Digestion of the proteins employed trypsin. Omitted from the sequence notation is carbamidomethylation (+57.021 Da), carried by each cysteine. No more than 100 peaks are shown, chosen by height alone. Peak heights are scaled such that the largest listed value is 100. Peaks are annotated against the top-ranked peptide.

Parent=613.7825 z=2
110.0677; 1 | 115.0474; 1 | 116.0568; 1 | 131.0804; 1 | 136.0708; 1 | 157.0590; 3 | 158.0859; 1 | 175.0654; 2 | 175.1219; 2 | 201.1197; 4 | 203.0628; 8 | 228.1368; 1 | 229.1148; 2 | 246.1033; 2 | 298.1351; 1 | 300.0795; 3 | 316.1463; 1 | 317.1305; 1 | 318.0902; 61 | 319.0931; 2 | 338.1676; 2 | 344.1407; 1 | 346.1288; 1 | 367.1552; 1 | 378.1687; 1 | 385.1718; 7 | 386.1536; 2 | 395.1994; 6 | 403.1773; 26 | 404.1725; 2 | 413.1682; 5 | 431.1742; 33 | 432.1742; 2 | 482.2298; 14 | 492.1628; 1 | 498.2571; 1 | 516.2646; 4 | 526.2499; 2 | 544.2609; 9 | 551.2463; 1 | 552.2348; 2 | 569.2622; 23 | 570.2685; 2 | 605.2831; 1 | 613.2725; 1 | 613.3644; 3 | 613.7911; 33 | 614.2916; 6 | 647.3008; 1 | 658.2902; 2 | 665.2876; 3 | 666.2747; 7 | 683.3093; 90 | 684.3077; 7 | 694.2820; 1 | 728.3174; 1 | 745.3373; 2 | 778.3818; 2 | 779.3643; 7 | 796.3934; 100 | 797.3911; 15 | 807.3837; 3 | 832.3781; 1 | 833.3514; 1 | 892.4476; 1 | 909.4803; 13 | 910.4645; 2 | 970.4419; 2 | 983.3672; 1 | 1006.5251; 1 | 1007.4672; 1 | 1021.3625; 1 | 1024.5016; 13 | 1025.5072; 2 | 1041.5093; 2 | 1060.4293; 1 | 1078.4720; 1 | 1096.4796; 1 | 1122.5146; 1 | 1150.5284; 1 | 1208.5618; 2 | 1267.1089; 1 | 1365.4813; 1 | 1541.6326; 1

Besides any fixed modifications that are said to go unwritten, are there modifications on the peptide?
No reportable modification.

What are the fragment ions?
175.12 = y1, 395.20 = y3, 482.23 = y4, 569.26 = y5, 683.31 = y6, 796.39 = y7, 909.48 = y8, 1024.50 = y9, 203.06 = b2, 318.09 = b3, 431.17 = b4, 544.26 = b5, 658.29 = b6, 745.34 = b7, 832.38 = b8, 378.17 = y3-NH3, 551.25 = y5-H2O, 552.23 = y5-NH3, 665.29 = y6-H2O, 666.27 = y6-NH3, 778.38 = y7-H2O, 779.36 = y7-NH3, 892.45 = y8-NH3, 1007.47 = y9-NH3, 1122.51 = y10-NH3, 300.08 = b3-H2O, 413.17 = b4-H2O, 526.25 = b5-H2O, 728.32 = b7-NH3, 516.26 = a5, 605.28 = p-NH3²⁺, 319.09 = b3 13C, 432.17 = b4 13C, 570.27 = y5 13C, 684.31 = y6 13C, 797.39 = y7 13C, 1025.51 = y9 13C

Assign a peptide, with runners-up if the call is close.
SDDIINSSGYR - 0.99

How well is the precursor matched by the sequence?
Calculated m/z 613.7860 implies an error of -5.7 ppm.

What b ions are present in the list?
b2, b3, b4, b5, b6, b7 and b8.

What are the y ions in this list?
y1, y3, y4, y5, y6, y7, y8 and y9.

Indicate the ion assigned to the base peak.
The identity of the m/z 796.3934 peak is y7: the last 7 residues (INSSGYR), charge 1+.